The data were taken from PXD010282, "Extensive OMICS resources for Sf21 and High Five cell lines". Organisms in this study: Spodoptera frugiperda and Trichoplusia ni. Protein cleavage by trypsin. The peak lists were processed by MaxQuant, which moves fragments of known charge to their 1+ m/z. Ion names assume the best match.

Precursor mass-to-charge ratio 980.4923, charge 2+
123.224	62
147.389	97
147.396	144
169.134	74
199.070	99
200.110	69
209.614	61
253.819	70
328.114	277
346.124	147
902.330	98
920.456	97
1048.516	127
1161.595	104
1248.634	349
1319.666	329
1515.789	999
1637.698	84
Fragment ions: 199.070: b2-H2O; 328.114: b3-H2O; 346.124: b3; 920.456: y9; 1048.516: y10; 1161.595: y11; 1248.634: y12; 1319.666: y13; 1515.789: y15
ID: DTEVPVASIQAEGGVAFNR (confidence 90%)
Error: +0.1 ppm
Matched intensity: 77%
Cleavages seen: 7 of 18
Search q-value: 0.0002
Residues the ladder does not order: D1-E3, P5-V6, A11-R19